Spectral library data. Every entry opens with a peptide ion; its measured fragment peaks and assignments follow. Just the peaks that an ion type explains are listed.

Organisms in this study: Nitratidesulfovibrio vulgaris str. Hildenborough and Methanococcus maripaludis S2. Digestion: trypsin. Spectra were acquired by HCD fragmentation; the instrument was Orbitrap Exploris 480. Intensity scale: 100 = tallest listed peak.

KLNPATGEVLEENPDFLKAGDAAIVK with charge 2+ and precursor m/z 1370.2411
129.10; 9 (y1-18)
246.18; 7 (y2)
339.20; 14 (b3-17)
356.23; 28 (b3)
359.27; 8 (y3)
430.31; 14 (y4)
456.21; 6 (int. PATGE)
501.34; 67 (y5)
524.32; 16 (b5)
555.28; 8 (int. PATGEV)
607.36; 8 (b6-18)
616.37; 7 (y6)
625.37; 22 (b6)
673.39; 25 (y7)
726.42; 11 (y8-18)
744.43; 33 (y8)
811.43; 25 (b8)
872.52; 23 (y9)
910.50; 37 (b9)
985.61; 11 (y10)
1023.59; 28 (b10)
1099.57; 8 (y21-18(2+))
1120.08; 12 (b21(2+))
1132.68; 32 (y11)
1152.63; 25 (b11)
1191.11; 12 (b23(2+))
1191.61; 21 (b23(2+)+i)
1192.63; 38 (y23(2+))
1241.12; 7 (y24-17(2+))
1247.66; 35 (b24(2+))
1281.68; 29 (b12)
1288.67; 8 (b25-17(2+))
1297.19; 35 (b25(2+))
1306.19; 20 (y25(2+))
1344.76; 41 (y13)
1361.24; 40 (parent-18(2+))
1361.73; 100 (parent-17(2+))
1395.72; 36 (b13)
1458.80; 20 (y14)
1587.84; 13 (y15)
1607.80; 16 (b15)
1829.96; 9 (y17)
Est. probability: 0.99

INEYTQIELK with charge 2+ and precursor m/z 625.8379
102.06; 8 (immonium E)
129.10; 20 (y1-18)
130.09; 9 (y1-17)
136.08; 15 (immonium Y)
147.11; 18 (y1)
200.14; 16 (a2)
211.11; 29 (b2-17)
216.10; 12 (int. NE-28)
226.08; 7 (int. NE-18)
228.13; 75 (b2)
230.11; 7 (int. TQ)
243.14; 5 (int. IE)
244.09; 30 (int. NE)
260.20; 17 (y2)
329.18; 5 (a3)
340.15; 18 (b3-17)
357.18; 41 (b3)
371.23; 13 (y3-18)
389.24; 25 (y3)
407.16; 5 (int. NEY)
472.24; 10 (int. TQIE)
502.33; 24 (y4)
522.22; 5 (int. EYTQ)
613.36; 8 (y5-17)
630.38; 22 (y5)
731.43; 86 (y6)
894.49; 98 (y7)
1005.52; 15 (y8-18)
1023.53; 100 (y8)
1120.55; 13 (y9-17)
1137.57; 68 (y9)
Est. probability: 0.99

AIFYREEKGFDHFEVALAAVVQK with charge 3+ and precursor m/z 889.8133
101.07; 16 (immonium Q)
110.07; 22 (immonium H)
120.08; 56 (immonium F)
129.10; 45 (y1-18)
130.09; 17 (y1-17)
136.08; 13 (immonium Y)
147.11; 32 (y1)
157.13; 17 (a2)
228.14; 21 (int. VQ)
257.16; 24 (y2-18)
258.15; 43 (y2-17)
275.17; 36 (y2)
320.13; 32 (int. GFD)
374.24; 39 (y3)
473.31; 10 (y4)
615.39; 14 (y6)
656.38; 27 (y12(2+))
728.47; 14 (y7)
747.37; 51 (b12(2+))
799.51; 27 (y8)
820.90; 52 (b13(2+))
881.45; 12 (a7)
883.80; 22 (parent-18(3+))
884.13; 49 (parent-17(3+))
885.42; 45 (b14(2+))
898.59; 20 (y9)
909.45; 15 (b7)
934.96; 42 (b15(2+))
970.47; 53 (b16(2+))
1027.02; 40 (b17(2+))
1037.54; 18 (b8)
1062.54; 63 (b18(2+))
1098.06; 100 (b19(2+))
1147.59; 63 (b20(2+))
1197.12; 29 (b21(2+))
1261.17; 12 (b22(2+))
1356.66; 26 (b11)
Est. probability: 0.99